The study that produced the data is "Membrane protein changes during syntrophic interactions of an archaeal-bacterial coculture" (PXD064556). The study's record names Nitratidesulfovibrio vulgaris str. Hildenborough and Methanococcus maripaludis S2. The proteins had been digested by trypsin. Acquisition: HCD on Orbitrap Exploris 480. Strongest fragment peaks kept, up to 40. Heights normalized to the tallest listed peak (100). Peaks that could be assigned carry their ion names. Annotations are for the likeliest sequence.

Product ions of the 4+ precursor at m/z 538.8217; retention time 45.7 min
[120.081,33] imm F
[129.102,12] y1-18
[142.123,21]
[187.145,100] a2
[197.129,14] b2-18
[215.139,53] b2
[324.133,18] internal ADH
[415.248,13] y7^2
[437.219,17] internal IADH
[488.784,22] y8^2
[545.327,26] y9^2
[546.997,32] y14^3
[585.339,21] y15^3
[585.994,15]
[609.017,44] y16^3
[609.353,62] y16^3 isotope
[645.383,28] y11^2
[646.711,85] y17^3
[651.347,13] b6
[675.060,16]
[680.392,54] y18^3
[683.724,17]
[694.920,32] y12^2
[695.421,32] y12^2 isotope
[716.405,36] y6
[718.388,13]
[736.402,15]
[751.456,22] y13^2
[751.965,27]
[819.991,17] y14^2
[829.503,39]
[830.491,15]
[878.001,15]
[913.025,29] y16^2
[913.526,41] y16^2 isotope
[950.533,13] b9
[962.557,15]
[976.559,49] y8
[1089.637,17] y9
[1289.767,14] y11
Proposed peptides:
1. LTIADHLVSLLFIERLNGK - firm
Mods: none; Chemical formula: C99H166N26O27; Share of listed intensity explained: 82%; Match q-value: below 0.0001; Taxon: Methanococcus maripaludis; Precursor neutral mass: 2151.258 Da